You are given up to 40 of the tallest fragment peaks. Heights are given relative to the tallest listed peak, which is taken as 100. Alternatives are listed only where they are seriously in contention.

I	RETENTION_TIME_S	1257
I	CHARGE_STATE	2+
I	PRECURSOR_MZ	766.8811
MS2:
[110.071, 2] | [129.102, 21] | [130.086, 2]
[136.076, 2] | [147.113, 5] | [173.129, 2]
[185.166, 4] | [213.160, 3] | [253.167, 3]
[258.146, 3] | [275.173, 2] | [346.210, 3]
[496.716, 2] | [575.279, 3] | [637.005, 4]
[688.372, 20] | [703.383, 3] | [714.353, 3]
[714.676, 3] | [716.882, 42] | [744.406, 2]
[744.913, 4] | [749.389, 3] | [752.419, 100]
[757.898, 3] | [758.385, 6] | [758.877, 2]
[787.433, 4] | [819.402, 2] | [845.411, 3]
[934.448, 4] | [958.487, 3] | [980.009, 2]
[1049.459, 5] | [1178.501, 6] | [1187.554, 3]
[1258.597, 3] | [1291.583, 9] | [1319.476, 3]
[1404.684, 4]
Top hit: KLLEDDMINDAQK (moderate); alternatively KLLEDDMLNDAQK (very weak)
The I/L forms fit the peaks equally well.
Neutral mass: 1531.748 Da
Peak annotations under the best match:
y1: 147.113
y2: 275.173
y3: 346.210
y5: 575.279
y6: 688.372
y7: 819.402
y8: 934.448
y9: 1049.459
y10: 1178.501
y11: 1291.583
y12: 1404.684
b7: 845.411
b8: 958.487
b10: 1187.554
b11: 1258.597
y1-H2O: 129.102
y1-NH3: 130.086
y2-NH3: 258.146
parent-NH3 2+: 758.385

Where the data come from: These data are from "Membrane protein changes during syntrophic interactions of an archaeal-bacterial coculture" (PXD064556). The study covers Nitratidesulfovibrio vulgaris str. Hildenborough and Methanococcus maripaludis S2. Conditions of this sample: treatment: monoculture; material: whole cells; medium: CCMA medium, anaerobic, 37 °C; time: stationary phase. The digest was prepared with trypsin. Tandem mass spectra were obtained on Orbitrap Exploris 480 by means of HCD fragmentation.